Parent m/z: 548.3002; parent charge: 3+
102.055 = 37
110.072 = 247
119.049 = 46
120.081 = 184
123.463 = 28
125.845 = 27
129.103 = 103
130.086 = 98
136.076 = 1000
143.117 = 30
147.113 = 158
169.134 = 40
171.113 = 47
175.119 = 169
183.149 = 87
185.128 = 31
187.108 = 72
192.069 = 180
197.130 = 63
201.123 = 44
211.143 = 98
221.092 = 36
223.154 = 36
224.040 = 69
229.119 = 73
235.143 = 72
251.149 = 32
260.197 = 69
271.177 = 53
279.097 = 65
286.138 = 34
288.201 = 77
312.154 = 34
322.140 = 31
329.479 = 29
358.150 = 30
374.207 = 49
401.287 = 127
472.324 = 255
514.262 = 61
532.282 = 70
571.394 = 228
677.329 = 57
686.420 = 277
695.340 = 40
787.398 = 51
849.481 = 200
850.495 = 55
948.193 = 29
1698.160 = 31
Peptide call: YGTPLYVYDVALIR [99%]
PTMs: none
Formula: C79H119N17O21
Precursor error: +1.3 ppm
Bond coverage: 11 of 13
Species: Bacillus subtilis
Precursor neutral mass: 1641.879 Da
Peak annotations:
175.119 y(1)
288.201 y(2)
401.287 y(3)
472.324 y(4)
571.394 y(5)
686.420 y(6)
849.481 y(7)
221.092 b(2)
322.140 b(3)
532.282 b(5)
695.340 b(6)
271.177 y(2)-NH3
514.262 b(5)-H2O
677.329 b(6)-H2O
143.117 int. VA-CO
171.113 int. VA
183.149 int. PL-CO
185.128 int. AL
211.143 int. PL
279.097 int. YD
286.138 int. DVA
374.207 int. PLY
136.076 imm Y

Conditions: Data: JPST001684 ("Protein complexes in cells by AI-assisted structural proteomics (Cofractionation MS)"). The sample derives from Bacillus subtilis subsp. subtilis str. 168. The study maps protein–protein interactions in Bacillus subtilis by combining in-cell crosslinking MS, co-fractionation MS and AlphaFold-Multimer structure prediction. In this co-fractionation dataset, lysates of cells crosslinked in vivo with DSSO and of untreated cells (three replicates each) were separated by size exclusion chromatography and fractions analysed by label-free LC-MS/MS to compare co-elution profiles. Peptides were generated by digestion with trypsin. The mass spectrometer was Q Exactive.